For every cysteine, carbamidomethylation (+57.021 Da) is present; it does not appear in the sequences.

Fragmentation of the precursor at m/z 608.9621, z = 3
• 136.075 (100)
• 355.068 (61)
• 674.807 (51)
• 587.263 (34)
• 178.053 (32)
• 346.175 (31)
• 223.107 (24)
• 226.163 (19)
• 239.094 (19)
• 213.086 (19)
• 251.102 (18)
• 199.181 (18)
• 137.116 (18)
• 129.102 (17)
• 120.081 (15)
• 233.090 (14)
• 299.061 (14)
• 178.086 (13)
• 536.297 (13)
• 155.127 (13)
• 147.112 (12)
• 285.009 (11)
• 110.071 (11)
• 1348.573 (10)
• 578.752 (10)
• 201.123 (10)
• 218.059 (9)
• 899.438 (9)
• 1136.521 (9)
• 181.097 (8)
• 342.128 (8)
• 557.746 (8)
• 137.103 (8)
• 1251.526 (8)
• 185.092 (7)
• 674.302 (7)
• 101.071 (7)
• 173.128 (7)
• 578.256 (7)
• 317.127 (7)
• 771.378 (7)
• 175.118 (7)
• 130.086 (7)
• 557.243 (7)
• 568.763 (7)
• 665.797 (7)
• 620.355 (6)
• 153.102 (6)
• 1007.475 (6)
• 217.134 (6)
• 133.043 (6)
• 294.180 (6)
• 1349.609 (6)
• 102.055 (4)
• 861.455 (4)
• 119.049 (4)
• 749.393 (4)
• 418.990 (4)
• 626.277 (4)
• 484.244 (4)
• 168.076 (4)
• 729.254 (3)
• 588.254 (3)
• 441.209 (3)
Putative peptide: YSLIPDEEEEK[+8.0142]EEAK[+8.0142] - confident, 99%
PTMs: a heavy SILAC label on K11 and a heavy SILAC label on K15; Error: -0.2 ppm; Share of listed intensity explained: 42%; Bond coverage: 10 of 14; Source protein: Zinc finger CCHC domain-containing protein 17 (ZCCHC17, Q9NP64); Location: 155-169; Precursor neutral mass: 1823.864 Da; Order taken from the database: Y1-S2
Fragment matches:
imm E	102.055
imm Y	136.075
y1-H2O	137.116
y1	155.127
a2	223.107
y2	226.163
b2-H2O	233.090
b2	251.102
internal PDE	342.128
b3-H2O	346.175
y4	484.244
y9++	568.763
y5	620.355
y10++	626.277
y11-H2O++	665.797
y11++	674.807
internal PDEEEE	729.254
y6	749.393
y8	1007.475
y9	1136.521
y10	1251.526

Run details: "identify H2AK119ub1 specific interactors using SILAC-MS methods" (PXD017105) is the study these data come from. The sample was obtained from Homo sapiens. Recorded for this sample: strain: HEK293T; material: nuclear extract pull-down; extract: mononucleosome pull-down, in-gel digest; bait: H2AK119ub1 mononucleosome and unmodified H2A mononucleosome mixed. Enzyme used for proteolysis: trypsin. Data were collected with HCD fragmentation on Q Exactive.